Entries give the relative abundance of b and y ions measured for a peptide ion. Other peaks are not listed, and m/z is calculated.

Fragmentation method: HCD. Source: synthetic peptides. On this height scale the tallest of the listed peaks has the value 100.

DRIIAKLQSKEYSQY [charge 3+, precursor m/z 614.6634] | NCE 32
182.08[100] <y1>
272.14[3] <b2>
310.14[3] <y2>
385.22[1] <b3>
405.76[4] <b7++>
498.30[5] <b4>
569.34[9] <b5>
577.36[3] <b10++>
641.88[5] <b11++>
697.44[10] <b6>
723.41[10] <b12++>
766.93[7] <b13++>
830.95[8] <b14++>
904.40[2] <y7>

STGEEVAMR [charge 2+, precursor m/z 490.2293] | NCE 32
175.12[43] <y1>
189.09[23] <b2>
377.20[20] <y3>
476.26[30] <y4>
605.31[38] <y5>
734.35[16] <y6>
791.37[100] <y7>

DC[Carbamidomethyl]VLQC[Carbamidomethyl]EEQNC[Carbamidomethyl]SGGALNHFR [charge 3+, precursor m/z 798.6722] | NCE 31
175.12[13] <y1>
276.06[100] <b2>
322.19[18] <y2>
343.69[1] <y5++>
375.13[66] <b3>
379.21[1] <y6++>
407.72[2] <y7++>
436.23[3] <y8++>
459.25[15] <y3>
479.75[3] <y9++>
488.22[13] <b4>
559.76[3] <y10++>
573.29[17] <y4>
616.28[3] <b5>
616.78[5] <y11++>
680.81[4] <y12++>
686.37[12] <y5>
745.33[8] <y13++>
757.41[6] <y6>
776.31[2] <b6>
809.85[8] <y14++>
814.43[8] <y7>
871.45[19] <y8>
889.87[35] <y15++>
953.90[22] <y16++>
958.49[22] <y9>
1010.44[36] <y17++>
1059.98[11] <y18++>
1118.52[14] <y10>
1232.56[12] <y11>
1360.62[8] <y12>
1489.66[5] <y13>
1618.70[3] <y14>
1778.73[2] <y15>

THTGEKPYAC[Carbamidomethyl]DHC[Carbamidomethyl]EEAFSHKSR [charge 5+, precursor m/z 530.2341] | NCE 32
175.12[9] <y1>
239.11[100] <b2>
262.15[24] <y2>
264.16[28] <y4++>
307.67[15] <y5++>
340.16[16] <b3>
376.19[3] <b7++>
381.21[6] <y6++>
390.25[45] <y3>
397.18[4] <b4>
416.72[12] <y7++>
417.52[6] <y10+++>
463.21[16] <y11+++>
466.53[3] <b12+++>
481.25[11] <y8++>
501.55[2] <y12+++>
519.88[3] <b13+++>
526.23[21] <b5>
527.30[19] <y4>
545.77[16] <y9++>
554.90[10] <y13+++>
573.26[5] <b10++>
578.58[38] <y14+++>
605.91[4] <b15+++>
614.34[30] <y5>
625.78[31] <y10++>
629.59[4] <b16+++>
630.77[3] <b11++>
632.93[27] <y15+++>
654.32[12] <b6>
665.28[69] <y16+++>
694.31[15] <y11++>
707.98[7] <y17+++>
751.83[8] <y12++>
761.41[11] <y6>
831.84[11] <y13++>
867.36[22] <y14++>
943.88[5] <b16++>
948.89[12] <y15++>
961.48[5] <y8>
997.42[3] <y16++>
1090.53[4] <y9>
1250.56[3] <y10>

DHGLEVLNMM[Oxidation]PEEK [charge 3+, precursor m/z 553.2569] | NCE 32
147.11[12] <y1>
212.10[1] <b4++>
251.63[2] <y4++>
253.09[24] <b2>
276.16[17] <y2>
276.62[1] <b5++>
310.11[13] <b3>
325.15[1] <y5++>
382.70[3] <b7++>
390.67[4] <y6++>
405.20[6] <y3>
423.20[17] <b4>
439.72[2] <b8++>
447.69[1] <y7++>
502.25[80] <y4>
505.24[2] <b9++>
552.24[74] <b5>
649.29[23] <y5>
651.31[100] <b6>
764.39[18] <b7>
780.33[22] <y6>
878.44[18] <b8>
894.37[30] <y7>
1007.45[3] <y8>
1009.48[5] <b9>

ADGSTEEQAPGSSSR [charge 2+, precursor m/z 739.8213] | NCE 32
175.12[3] <y1>
187.07[7] <b2>
244.09[6] <b3>
262.15[2] <y2>
331.12[2] <b4>
349.18[5] <y3>
436.22[2] <y4>
493.24[4] <y5>
561.22[2] <b6>
590.29[100] <y6>
661.33[38] <y7>
789.38[27] <y8>
889.35[4] <b9>
918.43[29] <y9>
1047.47[17] <y10>
1148.52[11] <y11>